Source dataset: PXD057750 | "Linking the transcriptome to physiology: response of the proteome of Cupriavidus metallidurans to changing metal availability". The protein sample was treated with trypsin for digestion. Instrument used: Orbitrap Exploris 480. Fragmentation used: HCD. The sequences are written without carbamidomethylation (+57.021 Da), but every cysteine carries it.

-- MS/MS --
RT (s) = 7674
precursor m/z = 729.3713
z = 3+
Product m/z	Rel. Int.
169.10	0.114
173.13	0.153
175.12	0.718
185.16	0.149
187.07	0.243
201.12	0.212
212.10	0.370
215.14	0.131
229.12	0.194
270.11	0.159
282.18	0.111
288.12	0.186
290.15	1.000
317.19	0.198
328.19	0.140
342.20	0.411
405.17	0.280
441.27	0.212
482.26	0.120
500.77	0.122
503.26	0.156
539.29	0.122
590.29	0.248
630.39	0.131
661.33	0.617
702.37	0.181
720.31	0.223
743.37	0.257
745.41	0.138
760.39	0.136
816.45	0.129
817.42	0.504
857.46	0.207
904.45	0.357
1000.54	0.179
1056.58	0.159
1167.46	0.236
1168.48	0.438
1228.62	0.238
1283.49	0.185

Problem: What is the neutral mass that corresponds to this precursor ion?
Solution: 2185.092 Da, obtained as 3 × (m/z − 1.00728).

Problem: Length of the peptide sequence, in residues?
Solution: The peptide is 22 residues long.

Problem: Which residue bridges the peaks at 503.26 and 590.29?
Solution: Here the gap is 87.03, a match for serine (S) with its residue mass of 87.03.

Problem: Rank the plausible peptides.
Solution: IDLVISDMAPNLSGVASADAAR (probable)

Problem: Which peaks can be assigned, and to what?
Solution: [(169.10, "internal AP"), (175.12, "y1"), (187.07, "internal AD"), (201.12, "a2"), (212.10, "internal PN"), (229.12, "b2"), (317.19, "y3"), (328.19, "internal DLV"), (342.20, "b3"), (441.27, "b4"), (503.26, "y5"), (590.29, "y6"), (661.33, "y7"), (743.37, "y8-NH3"), (817.42, "y9"), (904.45, "y10"), (1228.62, "y13")]

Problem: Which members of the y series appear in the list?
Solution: y1, y3, y5, y6, y7, y9, y10 and y13.

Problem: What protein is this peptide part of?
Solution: Ribosomal RNA large subunit methyltransferase E (rlmE, Q1LLA8), residues 128 to 149.

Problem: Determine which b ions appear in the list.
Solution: b2, b3 and b4.